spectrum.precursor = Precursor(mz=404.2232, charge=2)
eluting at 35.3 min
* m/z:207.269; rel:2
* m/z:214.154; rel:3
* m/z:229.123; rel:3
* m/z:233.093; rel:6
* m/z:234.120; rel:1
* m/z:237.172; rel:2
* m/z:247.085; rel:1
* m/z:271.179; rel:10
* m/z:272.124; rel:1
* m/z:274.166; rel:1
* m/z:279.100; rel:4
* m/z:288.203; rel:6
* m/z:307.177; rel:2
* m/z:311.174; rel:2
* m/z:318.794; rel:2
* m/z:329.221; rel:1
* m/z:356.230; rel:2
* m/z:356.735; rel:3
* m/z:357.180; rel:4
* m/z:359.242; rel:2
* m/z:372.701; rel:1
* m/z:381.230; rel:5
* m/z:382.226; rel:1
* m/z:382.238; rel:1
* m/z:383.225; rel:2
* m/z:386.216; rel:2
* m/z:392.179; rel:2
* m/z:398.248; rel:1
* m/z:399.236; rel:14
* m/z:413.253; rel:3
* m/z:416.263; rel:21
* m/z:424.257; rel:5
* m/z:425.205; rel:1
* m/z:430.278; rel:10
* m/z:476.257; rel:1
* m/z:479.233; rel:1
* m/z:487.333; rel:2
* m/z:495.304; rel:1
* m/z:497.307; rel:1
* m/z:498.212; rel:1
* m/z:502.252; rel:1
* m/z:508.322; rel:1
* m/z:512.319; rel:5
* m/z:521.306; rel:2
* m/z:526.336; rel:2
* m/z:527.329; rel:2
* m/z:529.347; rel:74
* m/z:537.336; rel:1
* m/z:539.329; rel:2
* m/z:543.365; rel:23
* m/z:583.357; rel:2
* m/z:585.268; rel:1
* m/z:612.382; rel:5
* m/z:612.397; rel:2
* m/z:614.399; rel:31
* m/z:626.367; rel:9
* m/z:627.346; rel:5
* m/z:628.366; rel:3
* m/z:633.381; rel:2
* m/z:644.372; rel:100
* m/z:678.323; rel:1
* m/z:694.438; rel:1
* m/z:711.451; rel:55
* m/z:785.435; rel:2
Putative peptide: YDILAGR, probability 0.70 / another sequence or form, probability 0.30
Peak identities:
279.100	b2
392.179	b3
399.236	y4-NH3
416.263	y4
512.319	y5-NH3
529.347	y5
626.367	y6-H2O
627.346	y6-NH3
644.372	y6

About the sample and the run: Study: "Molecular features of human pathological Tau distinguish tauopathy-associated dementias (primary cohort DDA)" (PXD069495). The sample is from Homo sapiens. Sample details: material: cerebral cortex; clinical group: chronic traumatic encephalopathy; extract: sarkosyl-insoluble fraction. The digesting enzyme was trypsin. Which instrument? timsTOF Pro.